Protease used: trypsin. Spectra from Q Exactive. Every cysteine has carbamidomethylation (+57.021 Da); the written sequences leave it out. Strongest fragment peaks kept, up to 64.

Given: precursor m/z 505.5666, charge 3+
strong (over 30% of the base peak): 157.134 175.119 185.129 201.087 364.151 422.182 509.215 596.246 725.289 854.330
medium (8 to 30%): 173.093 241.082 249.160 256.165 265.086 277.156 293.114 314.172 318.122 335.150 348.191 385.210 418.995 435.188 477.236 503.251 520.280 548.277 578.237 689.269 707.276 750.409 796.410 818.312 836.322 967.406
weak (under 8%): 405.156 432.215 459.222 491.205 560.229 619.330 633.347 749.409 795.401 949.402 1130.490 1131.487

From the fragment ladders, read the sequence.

With a charge of 3+, the precursor at m/z 505.5666 amounts to 1513.678 Da as a neutral molecule.

For the y series, read from the C-terminus and start from water plus a proton (19.018):
y1 175.119: +156.101 = R
y2 335.150: +160.031 = C(+57.02)
y3 422.182: +87.032 = S
y4 509.215: +87.033 = S
y5 596.246: +87.031 = S
y6 725.289: +129.043 = E
y7 854.330: +129.041 = E
Subtracting the last y ion from MH+: 660.36 = a gap (residues unknown)

Series: b; read from: N-terminus; start: a proton (1.007):
b2 185.129: +184.122 = perhaps A + L/I (order unknown)
b3 256.165: +71.036 = A
b4 385.210: +129.045 = E
b5 548.277: +163.067 = Y

Joining the ladders at b 548.277 and y 854.330: 113.09 = L/I

Combined: <gap 184.122>AEYLEESSSCR. These steps give only the mass of each gap. Each L may be isoleucine.

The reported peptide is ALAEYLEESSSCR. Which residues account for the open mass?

The gap of 184.122 is AL, calculated 184.121.
The peptide's calculated mass is 1513.672 Da.

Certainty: 0.99
Peaks accounted for:
a2 157.134
internal-AE-28 173.093
y1 175.119
b2 185.129
internal-AE 201.087
internal-YL-28 249.160
b3 256.165
internal-YL 277.156
internal-EY 293.114
internal-LAE 314.172
y2-17 318.122
y2 335.150
internal-AEY 364.151
b4 385.210
y3-17 405.156
y3 422.182
internal-LAEY 477.236
y4-18 491.205
y4 509.215
a5 520.280
b5 548.277
y5-18 578.237
y5 596.246
y6-18 707.276
y6 725.289
y7-18 836.322
y7 854.330
y8-18 949.402